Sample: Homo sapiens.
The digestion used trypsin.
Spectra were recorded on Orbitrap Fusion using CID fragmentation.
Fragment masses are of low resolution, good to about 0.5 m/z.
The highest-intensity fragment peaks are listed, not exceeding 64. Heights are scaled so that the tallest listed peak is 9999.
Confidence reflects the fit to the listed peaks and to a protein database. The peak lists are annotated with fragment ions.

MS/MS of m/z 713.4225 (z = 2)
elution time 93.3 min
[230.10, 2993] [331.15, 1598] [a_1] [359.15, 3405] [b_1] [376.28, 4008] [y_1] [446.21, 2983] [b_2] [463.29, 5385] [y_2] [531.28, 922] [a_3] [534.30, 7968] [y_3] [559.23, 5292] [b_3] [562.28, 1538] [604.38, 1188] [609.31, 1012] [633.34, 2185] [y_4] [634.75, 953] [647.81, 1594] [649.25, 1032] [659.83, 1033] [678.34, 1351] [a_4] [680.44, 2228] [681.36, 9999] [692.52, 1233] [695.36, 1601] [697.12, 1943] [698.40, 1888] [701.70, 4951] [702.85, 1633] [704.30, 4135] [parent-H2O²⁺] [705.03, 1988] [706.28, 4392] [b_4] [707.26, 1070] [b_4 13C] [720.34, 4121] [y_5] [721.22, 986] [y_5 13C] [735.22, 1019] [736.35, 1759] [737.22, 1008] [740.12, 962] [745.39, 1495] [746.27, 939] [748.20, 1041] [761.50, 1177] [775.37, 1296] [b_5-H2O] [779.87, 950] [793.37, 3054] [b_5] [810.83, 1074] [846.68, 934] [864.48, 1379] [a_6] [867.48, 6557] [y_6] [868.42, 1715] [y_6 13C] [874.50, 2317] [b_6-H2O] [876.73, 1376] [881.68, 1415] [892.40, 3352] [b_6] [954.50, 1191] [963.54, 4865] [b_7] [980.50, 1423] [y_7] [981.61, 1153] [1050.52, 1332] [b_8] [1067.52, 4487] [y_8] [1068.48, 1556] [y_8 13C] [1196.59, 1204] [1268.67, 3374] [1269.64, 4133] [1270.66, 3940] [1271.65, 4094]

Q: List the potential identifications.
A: (tmt)-ESLFSVASK(tmt)
Estimated confidence: secure

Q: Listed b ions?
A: b1, b2, b3, b4, b5, b6, b7 and b8.

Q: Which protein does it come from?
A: Nesprin-1 (SYNE1, Q8NF91), residues 1721 to 1729.

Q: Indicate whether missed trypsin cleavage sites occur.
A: No site was missed.